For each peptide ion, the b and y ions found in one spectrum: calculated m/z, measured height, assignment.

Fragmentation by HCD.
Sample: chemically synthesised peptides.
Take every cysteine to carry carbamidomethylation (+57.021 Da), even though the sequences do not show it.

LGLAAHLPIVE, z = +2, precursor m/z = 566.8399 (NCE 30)
- {148.0604, 0.600} = y1
- {171.1128, 0.080} = b2
- {247.1288, 0.640} = y2
- {284.1969, 0.070} = b3
- {338.7107, 0.040} = b7^2
- {355.2340, 0.030} = b4
- {387.2371, 0.170} = b8^2
- {443.7791, 0.060} = b9^2
- {457.2657, 0.100} = y4
- {563.3300, 0.290} = b6
- {570.3497, 0.030} = y5
- {676.4141, 0.750} = b7
- {707.4086, 0.030} = y6
- {773.4669, 0.200} = b8
- {778.4457, 0.030} = y7
- {849.4828, 0.070} = y8
- {886.5509, 1.000} = b9
- {962.5670, 0.020} = y9
- {985.6193, 0.170} = b10
- {1019.5884, 0.070} = y10

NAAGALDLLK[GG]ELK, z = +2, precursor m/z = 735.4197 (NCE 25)
- {147.1128, 0.220} = y1
- {186.0873, 0.610} = b2
- {257.1244, 0.370} = b3
- {260.1969, 0.140} = y2
- {314.1459, 0.210} = b4
- {385.1830, 0.360} = b5
- {389.2395, 0.200} = y3
- {498.2671, 0.140} = b6
- {541.3036, 0.040} = b10^2
- {543.3319, 0.030} = y8^2
- {607.3611, 0.120} = y10^2
- {613.2940, 0.090} = b7
- {631.3774, 0.350} = y4
- {642.8797, 0.730} = y11^2
- {678.3983, 0.360} = y12^2
- {744.4614, 0.250} = y5
- {839.4622, 0.110} = b9
- {857.5455, 0.270} = y6
- {972.5724, 0.700} = y7
- {1081.6000, 0.150} = b10
- {1085.6565, 0.730} = y8
- {1156.6936, 0.270} = y9
- {1210.6426, 0.190} = b11
- {1213.7151, 1.000} = y10
- {1284.7522, 0.420} = y11

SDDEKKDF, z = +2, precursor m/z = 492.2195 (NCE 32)
- {166.0863, 0.650} = y1
- {203.0663, 1.000} = b2
- {281.1132, 0.300} = y2
- {318.0932, 0.510} = b3
- {333.6765, 0.190} = y5^2
- {391.1900, 0.930} = y6^2
- {409.2082, 0.500} = y3
- {409.6800, 0.600} = b7^2
- {447.1358, 0.160} = b4
- {448.7034, 0.760} = y7^2
- {537.3031, 0.480} = y4
- {575.2308, 0.040} = b5
- {666.3457, 0.270} = y5
- {703.3257, 0.140} = b6
- {781.3727, 0.550} = y6
- {818.3527, 0.230} = b7
- {896.3996, 0.150} = y7

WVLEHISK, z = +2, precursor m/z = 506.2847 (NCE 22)
- {147.1128, 0.020} = y1
- {234.1448, 0.050} = y2
- {286.1550, 0.410} = b2
- {347.2289, 0.020} = y3
- {363.7109, 0.020} = y6^2
- {399.2391, 0.040} = b3
- {484.2878, 0.050} = y4
- {528.2817, 0.020} = b4
- {613.3304, 0.120} = y5
- {726.4145, 1.000} = y6
- {778.4246, 0.040} = b6
- {825.4828, 0.150} = y7
- {865.4567, 0.040} = b7

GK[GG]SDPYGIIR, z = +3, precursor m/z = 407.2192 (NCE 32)
- {175.1190, 0.160} = y1
- {251.6164, 0.020} = b4^2
- {288.2030, 0.140} = y2
- {300.1666, 0.060} = b2
- {359.7159, 0.040} = y6^2
- {387.1987, 0.040} = b3
- {401.2871, 0.080} = y3
- {458.3085, 1.000} = y4
- {502.2256, 0.130} = b4
- {599.2784, 0.120} = b5
- {621.3719, 0.220} = y5
- {718.4246, 0.130} = y6
- {819.3632, 0.020} = b7

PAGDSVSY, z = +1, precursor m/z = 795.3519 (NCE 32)
- {169.0972, 0.210} = b2
- {226.1186, 0.170} = b3
- {269.1132, 0.090} = y2
- {341.1456, 1.000} = b4
- {428.1776, 0.480} = b5
- {527.2460, 0.120} = b6
- {614.2780, 0.070} = b7

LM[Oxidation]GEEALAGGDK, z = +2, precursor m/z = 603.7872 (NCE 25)
- {147.1128, 0.020} = y1
- {261.1267, 0.440} = b2
- {318.1482, 0.040} = b3
- {319.1612, 0.020} = y3
- {376.1827, 0.120} = y4
- {447.1908, 0.050} = b4
- {447.2198, 0.150} = y5
- {547.2451, 0.370} = y11^2
- {560.3038, 0.090} = y6
- {576.2334, 0.030} = b5
- {631.3409, 0.130} = y7
- {647.2705, 0.030} = b6
- {760.3835, 0.150} = y8
- {831.3917, 0.020} = b8
- {889.4261, 0.050} = y9
- {946.4476, 1.000} = y10
- {1093.4830, 0.060} = y11

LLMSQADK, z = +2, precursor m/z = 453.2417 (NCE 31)
- {147.1128, 0.060} = y1
- {227.1754, 0.250} = b2
- {262.1397, 0.110} = y2
- {333.1768, 0.160} = y3
- {461.2354, 0.070} = y4
- {548.2675, 0.340} = y5
- {679.3079, 1.000} = y6
- {792.3920, 0.260} = y7

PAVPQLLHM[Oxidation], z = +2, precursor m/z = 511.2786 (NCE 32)
- {166.0532, 0.090} = y1
- {169.0972, 1.000} = b2
- {268.1656, 0.250} = b3
- {303.1122, 0.230} = y2
- {377.6995, 0.130} = y6^2
- {416.1962, 0.080} = y3
- {427.2336, 0.010} = y7^2
- {493.2769, 0.010} = b5
- {529.2803, 0.060} = y4
- {657.3389, 0.020} = y5
- {719.4450, 0.010} = b7
- {754.3916, 0.600} = y6
- {853.4600, 0.060} = y7
- {924.4971, 0.040} = y8

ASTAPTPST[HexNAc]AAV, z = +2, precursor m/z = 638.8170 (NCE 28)
- {118.0863, 0.200} = y1
- {189.1234, 0.680} = y2
- {331.1612, 0.530} = b4
- {428.2140, 1.000} = b5
- {529.2617, 0.740} = b6
- {626.3144, 0.930} = b7
- {713.3464, 0.240} = b8
- {849.4200, 0.790} = y7

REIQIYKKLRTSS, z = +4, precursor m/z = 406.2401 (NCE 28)
- {106.0499, 0.102} = y1
- {193.0819, 0.023} = y2
- {264.1505, 0.102} = b4^2
- {286.1510, 1.000} = b2
- {328.1942, 0.045} = y8^3
- {346.2085, 0.034} = y6^2
- {365.8889, 0.045} = y9^3
- {399.2350, 0.784} = b3
- {410.2560, 0.330} = y7^2
- {450.2307, 0.091} = y4
- {491.7876, 0.909} = y8^2
- {506.3035, 0.170} = b12^3
- {527.2936, 0.591} = b4
- {530.3191, 0.057} = b8^2
- {548.3297, 0.932} = y9^2
- {563.3148, 0.216} = y5
- {612.3589, 0.205} = y10^2
- {640.3777, 0.057} = b5
- {691.4097, 0.466} = y6
- {803.4410, 0.034} = b6
- {819.5047, 0.136} = y7
- {982.5680, 0.068} = y8

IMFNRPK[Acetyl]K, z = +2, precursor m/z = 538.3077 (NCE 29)
- {147.1128, 0.190} = y1
- {245.1318, 0.220} = b2
- {317.2183, 0.020} = y2
- {392.2002, 0.020} = b3
- {414.2711, 0.080} = y3
- {416.2454, 0.290} = y6^2
- {465.2549, 0.030} = b7^2
- {481.7657, 0.670} = y7^2
- {570.3722, 0.050} = y4
- {662.3443, 0.060} = b5
- {684.4152, 0.190} = y5
- {831.4835, 1.000} = y6
- {929.5026, 0.080} = b7
- {962.5240, 0.390} = y7

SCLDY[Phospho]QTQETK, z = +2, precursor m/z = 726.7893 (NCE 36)
- {147.1128, 0.140} = y1
- {248.0699, 1.000} = b2
- {248.1605, 0.300} = y2
- {361.1540, 0.060} = b3
- {377.2031, 0.170} = y3
- {476.1810, 0.080} = b4
- {505.2617, 0.200} = y4
- {603.2579, 0.030} = y9^2
- {606.3093, 0.350} = y5
- {719.2106, 0.010} = b5
- {734.3679, 0.130} = y6
- {977.3976, 0.250} = y7
- {1092.4246, 0.470} = y8
- {1205.5085, 0.300} = y9

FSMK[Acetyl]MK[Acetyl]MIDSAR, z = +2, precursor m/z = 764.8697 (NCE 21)
- {175.1190, 0.100} = y1
- {333.1881, 0.220} = y3
- {448.2150, 0.540} = y4
- {536.2537, 0.350} = b4
- {561.2991, 0.270} = y5
- {582.2992, 0.450} = y9^2
- {647.8195, 1.000} = y10^2
- {667.2942, 0.150} = b5
- {691.3354, 0.110} = y11^2
- {692.3396, 0.460} = y6
- {837.3997, 0.180} = b6
- {862.4451, 0.570} = y7
- {968.4402, 0.140} = b7
- {993.4856, 0.830} = y8
- {1081.5243, 0.240} = b8
- {1163.5912, 0.220} = y9
- {1196.5513, 0.060} = b9
- {1294.6316, 0.100} = y10